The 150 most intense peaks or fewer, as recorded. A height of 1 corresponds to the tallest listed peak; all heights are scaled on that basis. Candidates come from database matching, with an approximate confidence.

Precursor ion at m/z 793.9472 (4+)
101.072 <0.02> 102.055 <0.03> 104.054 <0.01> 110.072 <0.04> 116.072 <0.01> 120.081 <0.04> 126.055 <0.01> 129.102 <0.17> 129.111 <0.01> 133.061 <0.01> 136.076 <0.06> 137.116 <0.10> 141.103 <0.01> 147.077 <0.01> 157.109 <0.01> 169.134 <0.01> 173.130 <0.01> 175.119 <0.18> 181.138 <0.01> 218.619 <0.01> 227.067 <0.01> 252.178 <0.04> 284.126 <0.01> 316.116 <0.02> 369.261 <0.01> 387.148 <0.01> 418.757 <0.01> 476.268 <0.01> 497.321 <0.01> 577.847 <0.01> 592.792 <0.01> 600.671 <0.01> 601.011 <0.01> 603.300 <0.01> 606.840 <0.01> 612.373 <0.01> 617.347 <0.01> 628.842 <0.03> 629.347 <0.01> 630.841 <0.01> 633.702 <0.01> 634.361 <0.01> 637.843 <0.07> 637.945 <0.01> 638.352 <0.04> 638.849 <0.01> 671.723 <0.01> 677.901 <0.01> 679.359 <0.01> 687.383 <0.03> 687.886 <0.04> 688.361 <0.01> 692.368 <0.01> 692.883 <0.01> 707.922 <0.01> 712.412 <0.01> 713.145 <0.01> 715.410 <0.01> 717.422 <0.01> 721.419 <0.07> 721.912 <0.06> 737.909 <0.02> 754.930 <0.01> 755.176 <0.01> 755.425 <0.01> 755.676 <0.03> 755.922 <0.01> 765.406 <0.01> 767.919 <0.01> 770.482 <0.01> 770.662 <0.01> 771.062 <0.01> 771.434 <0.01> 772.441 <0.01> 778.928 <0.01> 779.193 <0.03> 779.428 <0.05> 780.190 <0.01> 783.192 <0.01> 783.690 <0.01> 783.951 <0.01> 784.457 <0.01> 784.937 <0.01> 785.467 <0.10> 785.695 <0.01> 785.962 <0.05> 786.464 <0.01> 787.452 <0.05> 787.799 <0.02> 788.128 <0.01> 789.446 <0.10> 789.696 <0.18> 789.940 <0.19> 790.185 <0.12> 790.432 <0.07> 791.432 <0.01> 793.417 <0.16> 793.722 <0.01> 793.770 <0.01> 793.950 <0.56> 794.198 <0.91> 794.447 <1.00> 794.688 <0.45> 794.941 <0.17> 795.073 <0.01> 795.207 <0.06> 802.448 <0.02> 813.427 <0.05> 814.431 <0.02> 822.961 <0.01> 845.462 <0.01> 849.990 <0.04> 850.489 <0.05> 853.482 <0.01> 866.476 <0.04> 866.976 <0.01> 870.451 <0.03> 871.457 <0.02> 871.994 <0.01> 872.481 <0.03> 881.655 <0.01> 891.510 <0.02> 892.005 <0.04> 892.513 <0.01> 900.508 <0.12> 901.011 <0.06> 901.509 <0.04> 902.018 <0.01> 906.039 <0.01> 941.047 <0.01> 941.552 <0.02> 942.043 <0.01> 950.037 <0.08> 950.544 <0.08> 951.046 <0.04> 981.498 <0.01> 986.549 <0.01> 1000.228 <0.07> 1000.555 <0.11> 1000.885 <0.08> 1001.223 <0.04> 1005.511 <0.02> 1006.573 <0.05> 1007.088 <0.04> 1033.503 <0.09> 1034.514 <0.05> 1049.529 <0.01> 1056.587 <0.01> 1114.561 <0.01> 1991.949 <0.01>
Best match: RIVQNSN(deam)GYKIVTEKSTVPVRAAESIRR [0.90]; alternatively RIVQN(deam)SNGYKIVTEKSTVPVRAAESIRR [0.10]
These differ only in where the modification sits.
PTMs: deamidation on N7 | Chemical formula: C136H234N44O43 | Theoretical neutral mass: 3171.7476 Da | Explained intensity: 70% | Bond coverage: 15 of 27 | Protein match: UDP-glucose 6-dehydrogenase (UGDH, O60701) | Species: Homo sapiens
Labelled peaks (best match): 175.119 y1; 802.448 y7; 577.847 y10^2; 677.901 y12^2; 721.419 y13^2; 785.467 y14^2; 849.990 y15^2; 900.508 y16^2; 600.671 y16^3; 950.037 y17^2; 633.702 y17^3; 1006.573 y18^2; 787.452 y21^3; 369.261 b3; 497.321 b4; 813.427 b7; 870.451 b8; 1033.503 b9; 637.843 b11^2; 687.383 b12^2; 737.909 b13^2; 866.476 b15^2; 1000.228 b27^3; 157.109 y1-18; 712.412 y13-18^2; 891.510 y16-18^2; 892.005 y16-17^2; 941.047 y17-18^2; 252.178 b2-18; 628.842 b11-18^2; 1005.511 a9; 789.446 precursor-18^4; 789.696 precursor-17^4; 793.950 precursor^4; 101.072 imm(Q); 102.055 imm(E); 136.076 imm(Y); 629.347 b11-18^2 isotope; 687.886 b12^2 isotope; 785.962 y14^2 isotope; 786.464 y14^2 2nd isotope; 789.940 precursor-17^4 isotope; 790.185 precursor-17^4 2nd isotope; 790.432 precursor-17^4 3rd isotope; 794.198 precursor^4 isotope; 794.447 precursor^4 2nd isotope; 814.431 b7 isotope; 850.489 y15^2 isotope; 866.976 b15^2 isotope; 871.457 b8 isotope; 892.513 y16-17^2 isotope; 901.011 y16^2 isotope; 901.509 y16^2 2nd isotope; 902.018 y16^2 3rd isotope; 941.552 y17-18^2 isotope; 950.544 y17^2 isotope; 951.046 y17^2 2nd isotope; 1000.555 b27^3 isotope; 1000.885 b27^3 2nd isotope; 1001.223 b27^3 3rd isotope; 1034.514 b9 isotope

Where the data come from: The biological source of the sample is Homo sapiens. Experimental condition: strain: MCF-7; material: cell lysate; method: SILAC, Q Exactive; silac pair: MCF-7 vs MCF-7 control. Digestion of the proteins employed trypsin. Fragmentation type: HCD.